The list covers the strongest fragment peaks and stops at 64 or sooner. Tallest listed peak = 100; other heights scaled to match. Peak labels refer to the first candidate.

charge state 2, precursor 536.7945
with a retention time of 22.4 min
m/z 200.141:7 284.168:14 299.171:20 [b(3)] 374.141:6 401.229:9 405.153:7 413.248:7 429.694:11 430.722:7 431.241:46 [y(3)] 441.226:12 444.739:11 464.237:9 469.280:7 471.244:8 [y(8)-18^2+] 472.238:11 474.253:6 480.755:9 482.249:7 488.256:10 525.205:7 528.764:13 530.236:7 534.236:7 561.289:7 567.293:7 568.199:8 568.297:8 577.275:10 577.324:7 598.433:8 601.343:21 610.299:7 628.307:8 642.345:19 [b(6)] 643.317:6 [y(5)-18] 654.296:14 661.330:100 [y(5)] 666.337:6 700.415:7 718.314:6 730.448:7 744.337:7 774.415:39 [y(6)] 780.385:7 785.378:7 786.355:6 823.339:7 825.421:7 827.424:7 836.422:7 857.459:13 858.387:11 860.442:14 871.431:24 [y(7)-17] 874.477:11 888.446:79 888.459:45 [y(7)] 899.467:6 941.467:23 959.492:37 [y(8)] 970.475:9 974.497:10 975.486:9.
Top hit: IANLTEHFK
Chance of being right: 99%
Molecular formula: C49H77N13O14
Theoretical neutral mass: 1071.5713 Da
Precursor error: +2.9 ppm
Explained intensity: 38%
Backbone bonds with an ion: 5 of 8
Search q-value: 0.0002
Protein: Small ribosomal subunit protein uS15 (rpsO, P0C0Z5)
Taxon: Brucella abortus
Precursor neutral mass: 1071.574 Da

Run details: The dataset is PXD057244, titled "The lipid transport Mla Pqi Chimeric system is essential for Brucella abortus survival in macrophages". Sampled organism(s): Brucella abortus. Cells lysed with DDM buffer and sonicated; avidin blocking; MpcA-StrepTag affinity purification on MagStrep XT beads; FASP tryptic digestion; LC-MS/MS on a timsTOF Pro. Recorded for this sample: material: cell lysate; extract: Strep-tag affinity pull-down of MpcA (MagStrep XT beads). Proteins were proteolysed with trypsin. Source instrument: timsTOF Pro.